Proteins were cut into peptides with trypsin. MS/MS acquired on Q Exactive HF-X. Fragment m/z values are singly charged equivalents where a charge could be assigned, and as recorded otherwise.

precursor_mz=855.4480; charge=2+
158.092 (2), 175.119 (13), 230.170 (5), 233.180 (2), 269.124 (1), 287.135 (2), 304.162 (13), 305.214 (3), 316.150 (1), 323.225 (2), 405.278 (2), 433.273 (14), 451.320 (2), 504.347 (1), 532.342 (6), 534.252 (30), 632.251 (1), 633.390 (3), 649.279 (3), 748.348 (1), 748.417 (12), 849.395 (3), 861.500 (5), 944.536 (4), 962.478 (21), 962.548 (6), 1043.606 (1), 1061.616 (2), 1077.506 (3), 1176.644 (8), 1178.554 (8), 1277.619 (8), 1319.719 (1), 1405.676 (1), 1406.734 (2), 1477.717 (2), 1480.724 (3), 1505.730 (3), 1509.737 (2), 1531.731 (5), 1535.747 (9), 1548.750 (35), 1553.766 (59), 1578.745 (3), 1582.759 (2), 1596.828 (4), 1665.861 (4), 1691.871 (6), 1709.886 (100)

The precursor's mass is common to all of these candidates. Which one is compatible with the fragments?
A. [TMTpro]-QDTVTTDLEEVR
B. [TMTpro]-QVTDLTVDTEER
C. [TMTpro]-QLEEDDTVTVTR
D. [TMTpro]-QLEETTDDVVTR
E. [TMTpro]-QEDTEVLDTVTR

Best fit: B

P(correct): 99%
Peak assignments:
y1-NH3	158.092
y1	175.119
y2-NH3	287.135
y2	304.162
tag ion	305.214
int. VTD	316.150
a1	405.278
b1	433.273
a2	504.347
b2	532.342
y4	534.252
y5-NH3	632.251
b3	633.390
y5	649.279
y6	748.348
b4	748.417
y7	849.395
b5	861.500
b6-H2O	944.536
y8	962.478
b6	962.548
b7-H2O	1043.606
b7	1061.616
y9	1077.506
b8	1176.644
y10	1178.554
y11	1277.619
b10	1406.734
p	1709.886